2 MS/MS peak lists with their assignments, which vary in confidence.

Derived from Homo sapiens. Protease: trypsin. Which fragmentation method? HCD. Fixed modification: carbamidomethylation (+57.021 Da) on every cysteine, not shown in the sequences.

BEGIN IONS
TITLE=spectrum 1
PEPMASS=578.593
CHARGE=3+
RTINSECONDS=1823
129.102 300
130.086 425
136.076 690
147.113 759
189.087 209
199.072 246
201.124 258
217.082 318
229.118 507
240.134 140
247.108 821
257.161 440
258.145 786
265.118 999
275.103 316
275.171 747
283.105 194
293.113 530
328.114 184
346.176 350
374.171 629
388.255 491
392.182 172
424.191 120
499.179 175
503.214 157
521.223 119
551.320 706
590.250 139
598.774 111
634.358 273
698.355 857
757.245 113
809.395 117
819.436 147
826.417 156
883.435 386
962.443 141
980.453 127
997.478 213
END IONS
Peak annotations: y1 (147.113), y2 (275.171), y3 (388.255), y4 (551.320), y5 (698.355), y6 (826.417), y7 (883.435), y8 (997.478), b2 (293.113), b3 (392.182), b4 (521.223), y1-H2O (129.102), y1-NH3 (130.086), y2-H2O (257.161), y2-NH3 (258.145), y5-CH4SO (634.358), y7-CH4SO (819.436), y8-NH3 (980.453), b2-H2O (275.103), b3-H2O (374.171), b4-H2O (503.214), b5-H2O (590.250), a2 (265.118), ES-CO internal (189.087), ES-H2O internal (199.072), VE-CO internal (201.124), ES internal (217.082), VE internal (229.118), M[+15.9949]YI internal (424.191), imm Y (136.076)
Possible sequences:
* EYVESENGQM[+15.9949]YIQK	almost certain

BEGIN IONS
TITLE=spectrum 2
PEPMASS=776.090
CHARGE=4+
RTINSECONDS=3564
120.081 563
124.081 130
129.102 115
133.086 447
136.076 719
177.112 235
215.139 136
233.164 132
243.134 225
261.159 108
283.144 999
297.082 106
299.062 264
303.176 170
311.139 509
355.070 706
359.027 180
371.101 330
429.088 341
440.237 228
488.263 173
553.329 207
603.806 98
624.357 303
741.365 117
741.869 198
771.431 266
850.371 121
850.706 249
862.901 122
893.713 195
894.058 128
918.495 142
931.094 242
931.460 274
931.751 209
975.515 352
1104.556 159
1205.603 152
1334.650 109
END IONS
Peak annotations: y2 (303.176), y3 (440.237), y4 (553.329), y5 (624.357), y6 (771.431), y7 (918.495), y8 (975.515), y8 2+ (488.263), y9 (1104.556), y10 (1205.603), y11 (1334.650), y12 2+ (741.365), y14 2+ (862.901), y21 3+ (850.371), y23 3+ (931.094), b2 (311.139), a2 (283.144), LE-CO internal (215.139), FL-CO internal (233.164), LE internal (243.134), FL internal (261.159), imm F (120.081), imm Y (136.076), y12 2+ iso1 (741.869), y21 3+ iso1 (850.706)
Possible sequences:
* YFLEM[+15.9949]SDTKDMNEFETEGFFALHQR	about even
* YFLEMSDTKDM[+15.9949]NEFETEGFFALHQR	about even
Same sequence; the site is what is uncertain.